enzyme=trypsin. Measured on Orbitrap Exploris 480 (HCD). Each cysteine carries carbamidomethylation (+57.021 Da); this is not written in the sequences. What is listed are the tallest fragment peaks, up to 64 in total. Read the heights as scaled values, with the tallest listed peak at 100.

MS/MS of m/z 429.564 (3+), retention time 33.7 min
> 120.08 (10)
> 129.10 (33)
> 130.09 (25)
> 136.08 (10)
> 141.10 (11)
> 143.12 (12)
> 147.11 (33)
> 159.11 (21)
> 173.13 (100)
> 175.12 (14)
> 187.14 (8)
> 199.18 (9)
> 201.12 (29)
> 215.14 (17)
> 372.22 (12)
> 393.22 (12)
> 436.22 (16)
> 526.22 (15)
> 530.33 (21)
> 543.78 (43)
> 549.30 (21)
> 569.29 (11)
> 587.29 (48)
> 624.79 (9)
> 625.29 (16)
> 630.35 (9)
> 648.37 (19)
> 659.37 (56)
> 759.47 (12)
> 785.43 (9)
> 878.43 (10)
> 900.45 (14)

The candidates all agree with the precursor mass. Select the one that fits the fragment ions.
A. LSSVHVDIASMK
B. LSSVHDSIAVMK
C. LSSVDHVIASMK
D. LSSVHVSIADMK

C
Count the b and y ions that match: 7 for A, 6 for B, 10 for C and 5 for D.

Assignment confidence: 0.99
Peaks accounted for: 173.13 -> a2; 587.29 -> y11^2; 543.78 -> y10^2; 129.10 -> y1-H2O; 147.11 -> y1; 201.12 -> b2; 130.09 -> y1-NH3; 549.30 -> y5; 648.37 -> y6; 436.22 -> y4; 900.45 -> y8; 393.22 -> y7^2; 785.43 -> y7; 630.35 -> y6-H2O